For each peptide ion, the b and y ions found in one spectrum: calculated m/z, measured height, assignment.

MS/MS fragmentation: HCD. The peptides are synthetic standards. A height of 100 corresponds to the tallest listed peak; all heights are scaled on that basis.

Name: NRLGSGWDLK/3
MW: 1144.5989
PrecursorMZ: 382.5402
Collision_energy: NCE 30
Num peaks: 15
136.079 11 b2++
147.113 79 y1
192.621 2 b3++
260.197 100 y2
271.151 58 b2
281.155 3 y4++
375.224 65 y3
384.235 12 b3
441.257 54 b4
516.285 13 y9++
528.289 15 b5
561.303 28 y4
618.325 38 y5
705.357 12 y6
762.378 4 y7

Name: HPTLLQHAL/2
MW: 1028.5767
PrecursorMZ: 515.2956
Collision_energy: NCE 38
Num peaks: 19
132.102 7 y1
203.139 6 y2
235.119 100 b2
281.671 1 b5++
336.167 2 b3
340.198 33 y3
345.700 8 b6++
414.230 10 b7++
446.766 3 y8++
449.251 9 b4
449.748 3 b8++
468.257 5 y4
562.335 16 b5
581.341 5 y5
690.393 52 b6
694.425 5 y6
795.472 7 y7
827.452 1 b7
892.525 7 y8

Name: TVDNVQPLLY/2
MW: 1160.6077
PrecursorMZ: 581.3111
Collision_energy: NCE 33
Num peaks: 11
182.081 100 y1
201.123 8 b2
295.165 26 y2
316.150 3 b3
430.193 5 b4
505.302 7 y4
529.262 8 b5
657.320 11 b6
754.373 56 b7
867.457 100 b8
980.541 34 b9

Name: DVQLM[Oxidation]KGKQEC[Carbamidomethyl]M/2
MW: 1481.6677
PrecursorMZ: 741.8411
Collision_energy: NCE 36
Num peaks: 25
150.058 13 y1
215.103 60 b2
310.089 65 y2
343.161 100 b3
439.132 5 y3
440.704 2 y7++
456.245 23 b4
522.779 4 b9++
567.190 6 y4
570.764 5 y9++
587.300 5 b10++
603.281 9 b5
634.793 7 y10++
667.316 3 b11++
684.328 4 y11++
695.285 9 y5
752.307 31 y6
788.397 3 b7
880.402 26 y7
916.492 3 b8
1027.437 12 y8
1044.551 2 b9
1140.521 8 y9
1173.593 2 b10
1268.580 2 y10

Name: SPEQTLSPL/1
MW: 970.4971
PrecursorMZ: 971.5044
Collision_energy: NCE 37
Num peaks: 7
185.092 95 b2
229.155 76 y2
314.135 100 b3
316.187 15 y3
442.193 63 b4
543.241 41 b5
656.325 10 b6

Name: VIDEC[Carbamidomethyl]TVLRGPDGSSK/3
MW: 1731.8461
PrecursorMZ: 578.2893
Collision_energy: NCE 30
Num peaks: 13
147.113 26 y1
213.160 12 b2
234.145 7 y2
378.198 14 y4
558.804 4 y11++
572.295 8 b10++
638.819 16 y12++
647.299 7 y7
703.341 18 y13++
760.854 100 y14++
817.396 22 y15++
916.485 5 y9
1015.553 4 y10